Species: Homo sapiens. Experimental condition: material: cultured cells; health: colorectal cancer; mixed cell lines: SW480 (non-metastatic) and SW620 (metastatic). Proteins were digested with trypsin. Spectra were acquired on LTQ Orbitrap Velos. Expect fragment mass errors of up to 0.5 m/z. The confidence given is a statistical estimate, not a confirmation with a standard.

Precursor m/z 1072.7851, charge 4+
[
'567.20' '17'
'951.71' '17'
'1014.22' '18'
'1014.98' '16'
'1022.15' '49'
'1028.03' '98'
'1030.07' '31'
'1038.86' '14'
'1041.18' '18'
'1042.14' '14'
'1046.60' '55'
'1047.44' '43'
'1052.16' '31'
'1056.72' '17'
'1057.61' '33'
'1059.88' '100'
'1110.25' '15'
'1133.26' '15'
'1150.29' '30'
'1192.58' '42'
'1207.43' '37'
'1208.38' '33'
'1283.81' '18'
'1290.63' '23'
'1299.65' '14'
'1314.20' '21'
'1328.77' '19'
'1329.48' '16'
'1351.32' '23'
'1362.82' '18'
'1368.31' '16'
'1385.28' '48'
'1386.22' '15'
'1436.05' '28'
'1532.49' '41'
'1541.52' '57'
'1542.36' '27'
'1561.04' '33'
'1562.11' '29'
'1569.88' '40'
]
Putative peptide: HTGPGILSMANAGPNTNGSQFFIC(cam)TAKTEWLDGKHVVFGK [60%]
Neutral mass: 4287.111 Da
Assigned peaks: 1028.03: y27^3+; 1192.58: y20^2+; 1207.43: b13; 1208.38: b13 iso1; 1290.63: y22-H2O^2+; 1299.65: y22^2+ or y36^3+; 1314.20: b26-H2O^2+; 1385.28: y24^2+; 1436.05: y25^2+; 1541.52: y27^2+; 1569.88: y28^2+